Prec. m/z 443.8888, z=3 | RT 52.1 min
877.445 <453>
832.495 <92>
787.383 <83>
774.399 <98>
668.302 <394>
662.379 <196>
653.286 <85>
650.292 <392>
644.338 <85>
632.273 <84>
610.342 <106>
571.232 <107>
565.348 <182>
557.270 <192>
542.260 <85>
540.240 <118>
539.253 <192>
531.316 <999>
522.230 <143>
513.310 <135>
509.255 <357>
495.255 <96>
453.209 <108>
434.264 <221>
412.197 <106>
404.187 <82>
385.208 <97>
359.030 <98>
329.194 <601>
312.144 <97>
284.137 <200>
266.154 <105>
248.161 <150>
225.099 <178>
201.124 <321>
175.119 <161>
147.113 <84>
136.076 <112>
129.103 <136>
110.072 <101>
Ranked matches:
#1 DLSHSQMPSVTK - firm, 99%
Elemental formula: C55H92N16O20S
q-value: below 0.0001
Taxon: Toxoplasma gondii
Neutral mass: 1328.645 Da
Explained peaks:
147.113 y1 +K
248.161 y2 +T
434.264 y4 +SV
531.316 y5 +P
877.445 y8 +SQM
453.209 b4
540.240 b5 +S
668.302 b6 +Q
129.103 y1-H2O
513.310 y5-H2O
644.338 y6-H2O
542.260 y10-H2O++
522.230 b5-H2O
650.292 b6-H2O
201.124 a2
225.099 int(SH)
385.208 int(PSVT)
110.072 imm(H)

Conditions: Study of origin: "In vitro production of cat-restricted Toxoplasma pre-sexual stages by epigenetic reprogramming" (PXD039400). Species in the dataset: Homo sapiens and Toxoplasma gondii RH. Sample conditions: strain: RH AP2XII-1 mAID / AP2XI-2 mAID; material: infected human foreskin fibroblast cells; genotype: AP2XII-1 and AP2XI-2 conditional double knockdown (auxin-inducible degron); treatment: indole-3-acetic acid (AP2 depletion); time: 48 h; medium: DMEM with 10% fetal bovine serum. Protease: trypsin. Acquired on Q Exactive HF.